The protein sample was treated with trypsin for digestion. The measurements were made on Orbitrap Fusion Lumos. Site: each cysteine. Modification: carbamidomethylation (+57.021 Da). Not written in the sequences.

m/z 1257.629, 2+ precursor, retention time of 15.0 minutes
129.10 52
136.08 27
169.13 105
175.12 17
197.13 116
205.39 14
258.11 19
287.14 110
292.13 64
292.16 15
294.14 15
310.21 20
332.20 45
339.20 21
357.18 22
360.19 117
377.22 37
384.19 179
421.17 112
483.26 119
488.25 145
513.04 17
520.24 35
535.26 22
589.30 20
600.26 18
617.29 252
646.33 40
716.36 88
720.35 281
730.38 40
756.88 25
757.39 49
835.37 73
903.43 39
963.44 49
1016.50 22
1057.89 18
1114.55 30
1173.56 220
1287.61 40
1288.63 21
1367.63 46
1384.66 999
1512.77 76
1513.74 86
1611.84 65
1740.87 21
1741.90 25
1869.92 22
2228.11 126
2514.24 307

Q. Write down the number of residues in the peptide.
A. Peptide length = 21 residues.

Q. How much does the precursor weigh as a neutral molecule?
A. Multiplying (m/z − 1.00728) by 2 gives a neutral mass of 2513.243 Da.

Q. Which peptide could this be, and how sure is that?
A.
* [Acetyl]-MLPVYQEVKPNPLQDANLCSR (near certain)

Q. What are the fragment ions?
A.
Y immonium: 136.08
int(PV-CO): 169.13
y1: 175.12
int(PV): 197.13
int(QE): 258.11
b2: 287.14
int(YQ): 292.13
int(LPV): 310.21
int(PLQ): 339.20
int(QEV): 357.18
int(PVY): 360.19
b3: 384.19
int(YQE): 421.17
b4: 483.26
int(PVYQ): 488.25
int(VYQE): 520.24
y4: 535.26
int(PVYQE): 617.29
b5: 646.33
int(PVYQEV): 716.36
y6: 720.35
y13++: 756.88
y7: 835.37
b7: 903.43
y8: 963.44
y17++: 1016.50
y19++: 1114.55
y10: 1173.56
y11: 1287.61
y12-NH3: 1367.63
y12: 1384.66
y13: 1512.77
y14: 1611.84
y15: 1740.87
y19: 2228.11
precursor: 2514.24